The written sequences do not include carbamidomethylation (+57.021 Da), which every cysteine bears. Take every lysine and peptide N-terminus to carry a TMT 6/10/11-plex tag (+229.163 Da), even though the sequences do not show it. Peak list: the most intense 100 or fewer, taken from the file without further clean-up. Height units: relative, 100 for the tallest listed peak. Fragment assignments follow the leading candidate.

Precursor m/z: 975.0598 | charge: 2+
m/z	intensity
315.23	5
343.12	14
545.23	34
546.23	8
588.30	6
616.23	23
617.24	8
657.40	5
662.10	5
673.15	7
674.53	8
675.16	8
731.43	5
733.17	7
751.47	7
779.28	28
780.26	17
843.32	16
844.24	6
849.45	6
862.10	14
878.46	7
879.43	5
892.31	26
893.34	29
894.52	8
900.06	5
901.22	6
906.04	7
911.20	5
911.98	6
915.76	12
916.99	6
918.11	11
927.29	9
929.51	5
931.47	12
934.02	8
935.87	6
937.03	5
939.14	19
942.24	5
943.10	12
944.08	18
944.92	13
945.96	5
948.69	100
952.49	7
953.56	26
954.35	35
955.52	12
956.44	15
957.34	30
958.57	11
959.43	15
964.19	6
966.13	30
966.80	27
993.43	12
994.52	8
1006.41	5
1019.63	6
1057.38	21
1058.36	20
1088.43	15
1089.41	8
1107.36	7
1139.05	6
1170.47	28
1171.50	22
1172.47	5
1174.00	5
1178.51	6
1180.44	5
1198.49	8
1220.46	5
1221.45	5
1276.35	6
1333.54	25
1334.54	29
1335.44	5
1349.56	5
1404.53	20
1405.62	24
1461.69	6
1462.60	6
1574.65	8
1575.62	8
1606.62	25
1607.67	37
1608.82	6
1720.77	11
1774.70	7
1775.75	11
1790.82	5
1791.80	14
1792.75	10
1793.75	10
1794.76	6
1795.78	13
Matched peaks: 843.32 y7, 956.44 y8, 1057.38 y9, 1170.47 y10, 1333.54 y11, 1404.53 y12, 1606.62 y13, 343.12 b1, 545.23 b2, 616.23 b3, 779.28 b4, 892.31 b5, 993.43 b6, 1220.46 b8, 1461.69 b10, 1574.65 b11, 1774.70 b13, 1088.43 b7-18, 588.30 a3, 966.13 precursor-18(2+), 546.23 b2 iso1, 617.24 b3 iso1, 780.26 b4 iso1, 844.24 y7 iso1, 994.52 b6 iso1, 1089.41 b7-18 iso1, 1171.50 y10 iso1, 1221.45 b8 iso1, 1462.60 b10 iso1, 1575.62 b11 iso1
Best hit: LW(+15.99)AYLTINQLLAER
Confidence: good
Runners-up: none
Mass error: +3.4 ppm
Share of listed intensity explained: 36%
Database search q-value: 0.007
Protein match: Inter-alpha-trypsin inhibitor heavy chain H2 (ITIH2, P19823)
Stretches of unproven order: Q9-L10, A12-E13

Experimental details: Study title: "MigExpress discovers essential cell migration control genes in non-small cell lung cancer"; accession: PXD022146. This one is from Homo sapiens. Experimental condition: material: cultured cells (cell lysate); medium: RPMI with 10% FBS. Enzyme: trypsin. The peptide ions were fragmented by CID; the mass spectrometer was Orbitrap Fusion Lumos. Fragment m/z values are accurate only to about 0.5.